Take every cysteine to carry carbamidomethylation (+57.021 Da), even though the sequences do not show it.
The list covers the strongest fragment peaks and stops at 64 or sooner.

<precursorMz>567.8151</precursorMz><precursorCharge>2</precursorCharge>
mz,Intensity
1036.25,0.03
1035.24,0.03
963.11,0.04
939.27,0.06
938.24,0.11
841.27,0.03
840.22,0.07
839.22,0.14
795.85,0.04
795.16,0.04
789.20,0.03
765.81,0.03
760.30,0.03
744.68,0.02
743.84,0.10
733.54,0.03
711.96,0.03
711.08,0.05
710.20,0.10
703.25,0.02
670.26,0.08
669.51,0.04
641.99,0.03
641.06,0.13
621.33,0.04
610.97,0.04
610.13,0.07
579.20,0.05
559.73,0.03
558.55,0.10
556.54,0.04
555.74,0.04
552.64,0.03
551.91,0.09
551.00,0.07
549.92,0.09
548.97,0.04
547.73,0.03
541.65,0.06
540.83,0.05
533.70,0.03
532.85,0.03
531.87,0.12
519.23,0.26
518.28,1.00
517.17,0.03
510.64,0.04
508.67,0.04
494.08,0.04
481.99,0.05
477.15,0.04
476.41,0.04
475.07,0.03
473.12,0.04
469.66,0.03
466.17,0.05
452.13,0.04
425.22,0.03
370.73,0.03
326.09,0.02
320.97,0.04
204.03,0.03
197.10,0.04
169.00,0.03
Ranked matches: {"VPVEMIYVGK": "99%"}
Chemical formula: C53H87N11O14S | Monoisotopic mass: 1133.6155 Da | Precursor mass error: +0.2 ppm | Matched intensity: 44% | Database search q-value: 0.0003 | Residues whose order the peaks leave open: Y7-V8, G9-K10
Annotated peaks: a_2 at 169.00, b_2 at 197.10, y_2 at 204.03, b_4 at 425.22, y_4 at 466.17, y_9²⁺ at 518.28, precursor-H2O²⁺ at 558.55, y_5 at 579.20, y_6 at 710.20, y_6 13C at 711.08, y_7 at 839.22, y_7 13C at 840.22, y_8 at 938.24, y_8 13C at 939.27

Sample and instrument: The enzyme used for digestion was trypsin. Ions fragmented via CID. Expect fragment mass errors of up to 0.5 m/z.